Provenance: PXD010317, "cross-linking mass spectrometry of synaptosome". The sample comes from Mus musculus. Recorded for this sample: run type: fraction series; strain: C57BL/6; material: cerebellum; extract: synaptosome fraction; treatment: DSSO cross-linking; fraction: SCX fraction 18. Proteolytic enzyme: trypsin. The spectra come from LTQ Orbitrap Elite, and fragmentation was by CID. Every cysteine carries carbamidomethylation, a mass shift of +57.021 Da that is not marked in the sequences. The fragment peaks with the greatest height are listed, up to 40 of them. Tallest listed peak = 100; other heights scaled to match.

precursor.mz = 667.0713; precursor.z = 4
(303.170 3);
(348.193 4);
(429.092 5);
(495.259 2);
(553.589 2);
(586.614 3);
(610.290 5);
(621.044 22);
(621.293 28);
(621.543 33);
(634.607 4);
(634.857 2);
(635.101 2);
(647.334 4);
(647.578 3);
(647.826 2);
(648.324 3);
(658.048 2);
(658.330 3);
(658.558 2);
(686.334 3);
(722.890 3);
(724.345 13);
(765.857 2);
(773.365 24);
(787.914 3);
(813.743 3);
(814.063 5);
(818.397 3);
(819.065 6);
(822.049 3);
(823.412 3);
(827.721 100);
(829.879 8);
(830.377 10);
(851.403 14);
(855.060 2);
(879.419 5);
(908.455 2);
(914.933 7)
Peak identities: b_3+ = 348.19, b_4+ = 495.26, y_14+++ = 553.59, y_15+++ = 586.61, y_16+++ = 610.29, y_21++++ = 621.04, y_21++++ isotope = 621.29, y_21++++ 2nd isotope = 621.54, y_18+++ = 686.33, y_19+++ = 724.35, y_12++ = 765.86, y_20+++ = 773.37, y_21+++ = 827.72, y_14++ = 829.88, y_14++ isotope = 830.38, y_22+++ = 851.40, y_15++ = 879.42, b_8+ = 908.46, y_16++ = 914.93
Rank 1: LAYFNDIAVGAVCCRVDHSQNQK
ID confidence: very likely
Modified residues: only the fixed ones
Elemental formula: C113H177N35O36S2
Monoisotopic mass: 2664.2537 Da
Explained intensity: 82%
Backbone bonds with an ion: 9 of 22
Protein match: N-alpha-acetyltransferase 50 (Naa50, Q6PGB6)
Taxon: Mus musculus
Measured neutral mass: 2664.256 Da
Order taken from the database: D6-I7, G10-A11, V12-K23